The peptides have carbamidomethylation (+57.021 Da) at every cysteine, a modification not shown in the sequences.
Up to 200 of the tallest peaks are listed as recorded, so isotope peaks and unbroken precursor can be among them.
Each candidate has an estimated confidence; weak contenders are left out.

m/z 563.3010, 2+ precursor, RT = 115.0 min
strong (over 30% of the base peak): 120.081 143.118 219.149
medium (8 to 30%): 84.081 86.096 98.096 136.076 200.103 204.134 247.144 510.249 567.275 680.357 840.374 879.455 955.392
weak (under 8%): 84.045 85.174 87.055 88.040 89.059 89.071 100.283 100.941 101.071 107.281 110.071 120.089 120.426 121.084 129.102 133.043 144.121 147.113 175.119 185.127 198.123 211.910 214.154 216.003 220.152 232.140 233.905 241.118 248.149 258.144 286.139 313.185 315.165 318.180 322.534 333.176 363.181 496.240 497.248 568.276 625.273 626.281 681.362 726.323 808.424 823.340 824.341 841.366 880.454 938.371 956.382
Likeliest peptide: FVAQIAYEGK - firm, 99%
Modifications: none
Formula: C53H80N12O15
Mass error: +0.7 ppm
Residues whose order the peaks leave open: F1-V2
Peaks accounted for: 147.113: y1 +K, 204.134: y2 +G, 333.176: y3 +E, 496.240: y4 +Y, 567.275: y5 +A, 680.357: y6 +I, 808.424: y7 +Q, 879.455: y8 +A, 247.144: b2 +FV, 318.180: b3 +A, 129.102: y1-H2O, 315.165: y3-H2O, 219.149: a2, 185.127: internal IA, 200.103: internal AQ, 313.185: internal AQI, 84.045: Imm-E-H2O, 84.081: Imm-K-NH3, 86.096: Imm-L/I, 101.071: Imm-Q, 120.081: Imm-F, 136.076: Imm-Y, 121.084: Imm-F isotope, 220.152: a2 isotope, 248.149: b2 isotope, 568.276: y5 isotope, 681.362: y6 isotope, 880.454: y8 isotope

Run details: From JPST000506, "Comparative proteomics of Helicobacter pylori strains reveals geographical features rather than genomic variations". Recorded for this sample: organism: Helicobacter pylori. Enzymatic digestion was performed using trypsin.